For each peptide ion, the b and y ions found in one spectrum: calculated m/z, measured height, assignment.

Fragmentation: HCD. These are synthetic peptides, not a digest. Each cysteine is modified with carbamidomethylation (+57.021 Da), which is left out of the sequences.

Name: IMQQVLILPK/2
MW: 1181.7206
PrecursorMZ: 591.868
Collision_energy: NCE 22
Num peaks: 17
147.113 5 y1
244.166 87 y2
245.132 59 b2
357.250 95 y3
373.190 30 b3
405.776 1 y7^2
469.805 100 y8^2
501.249 14 b4
535.326 58 y9^2
600.317 25 b5
682.486 32 y6
713.401 26 b6
810.545 51 y7
826.486 43 b7
938.603 97 y8
1036.622 1 b9
1069.644 15 y9

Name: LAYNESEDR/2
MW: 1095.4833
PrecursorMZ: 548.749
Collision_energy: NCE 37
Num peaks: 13
175.119 57 y1
185.128 42 b2
290.146 28 y2
348.192 2 b3
419.188 14 y3
456.688 1 y7^2
462.235 1 b4
506.221 67 y4
591.277 1 b5
635.263 50 y5
749.306 98 y6
912.369 100 y7
983.406 51 y8

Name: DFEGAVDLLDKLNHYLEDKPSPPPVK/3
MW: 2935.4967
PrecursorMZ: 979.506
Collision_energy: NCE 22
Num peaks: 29
147.113 10 y1
263.103 43 b2
343.234 9 y3
392.145 17 b3
440.287 15 y4
449.167 15 b4
520.204 57 b5
537.340 22 y5
619.272 27 b6
721.424 43 y7
734.299 9 b7
753.901 11 y13^2
784.391 26 b14^2
810.923 11 y14^2
865.923 30 b15^2
867.465 14 y15^2
922.465 30 b16^2
931.512 100 y16^2
986.986 22 b17^2
989.026 21 y17^2
1044.500 58 b18^2
1075.494 21 b10
1093.589 32 y10
1102.110 11 y19^2
1108.547 25 b19^2
1159.623 46 y20^2
1206.673 25 y11
1209.157 29 y21^2
1273.187 19 y23^2

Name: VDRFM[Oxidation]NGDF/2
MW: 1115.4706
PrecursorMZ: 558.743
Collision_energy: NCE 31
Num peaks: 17
166.086 100 y1
215.103 8 b2
281.113 27 y2
333.157 4 b5^2
338.135 1 y3
371.204 19 b3
390.179 5 b6^2
418.690 11 b7^2
452.178 2 y4
476.203 16 b8^2
518.272 10 b4
665.308 35 b5
779.350 15 b6
836.372 26 b7
902.383 4 y7
951.399 66 b8
1017.409 8 y8

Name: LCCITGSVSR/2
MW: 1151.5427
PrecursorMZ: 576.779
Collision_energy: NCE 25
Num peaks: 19
175.119 2 y1
262.151 4 y2
274.122 46 b2
361.219 2 y3
434.153 24 b3
440.221 7 y8^2
448.251 4 y4
505.273 24 y5
520.237 45 y9^2
547.237 6 b4
606.321 57 y6
648.284 3 b5
705.306 1 b6
719.405 29 y7
792.338 1 b7
879.435 100 y8
891.406 1 b8
978.438 1 b9
1039.466 5 y9